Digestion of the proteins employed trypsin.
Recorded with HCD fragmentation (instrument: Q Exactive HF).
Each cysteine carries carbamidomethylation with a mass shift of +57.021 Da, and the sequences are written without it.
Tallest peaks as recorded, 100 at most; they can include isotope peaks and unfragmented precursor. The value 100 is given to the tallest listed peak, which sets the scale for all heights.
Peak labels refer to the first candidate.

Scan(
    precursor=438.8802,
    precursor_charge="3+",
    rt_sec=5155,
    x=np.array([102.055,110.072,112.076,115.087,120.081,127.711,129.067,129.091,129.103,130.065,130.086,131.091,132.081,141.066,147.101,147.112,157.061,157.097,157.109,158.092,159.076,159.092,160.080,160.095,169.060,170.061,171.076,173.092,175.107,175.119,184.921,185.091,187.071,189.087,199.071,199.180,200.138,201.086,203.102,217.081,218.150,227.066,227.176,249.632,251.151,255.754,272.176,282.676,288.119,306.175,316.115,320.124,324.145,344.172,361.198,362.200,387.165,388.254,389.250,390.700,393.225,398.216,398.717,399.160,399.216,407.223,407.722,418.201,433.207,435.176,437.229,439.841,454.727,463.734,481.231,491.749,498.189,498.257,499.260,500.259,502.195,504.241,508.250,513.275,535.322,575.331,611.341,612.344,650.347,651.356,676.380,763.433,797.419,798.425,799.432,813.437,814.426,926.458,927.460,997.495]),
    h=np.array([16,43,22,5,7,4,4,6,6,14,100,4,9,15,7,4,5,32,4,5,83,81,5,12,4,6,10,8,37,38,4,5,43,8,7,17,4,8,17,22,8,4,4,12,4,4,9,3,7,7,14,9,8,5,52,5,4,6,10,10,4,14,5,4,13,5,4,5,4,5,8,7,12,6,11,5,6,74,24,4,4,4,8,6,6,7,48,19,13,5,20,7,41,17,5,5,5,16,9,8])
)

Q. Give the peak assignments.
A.
175.119  y1
389.250  y3
575.331  y4
676.380  y5
813.437  y6
407.223  y6 2+
187.071  b2
316.115  b3
502.195  b4
157.109  y1-H2O
158.092  y1-NH3
398.216  y6-H2O 2+
491.749  y7-NH3 2+
169.060  b2-H2O
159.076  a2
288.119  a3
433.207  precursor-NH3 3+
387.165  internal AEW
102.055  imm. E
110.072  imm. H
159.092  imm. W
160.080  a2 iso1
160.095  imm. W iso1
398.717  y6-H2O 2+ iso1
407.722  y6 2+ iso1

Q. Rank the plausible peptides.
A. DAEWHTWTLR
Assignment confidence: 99%
Not ruled out: nothing close

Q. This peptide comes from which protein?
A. EML-like second beta-propeller domain-containing protein (CHLRE_06g303400v5, A0A2K3DR49), residues 1317 to 1326.

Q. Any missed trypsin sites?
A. Count: 0.

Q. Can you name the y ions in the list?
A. y1, y3, y4, y5 and y6.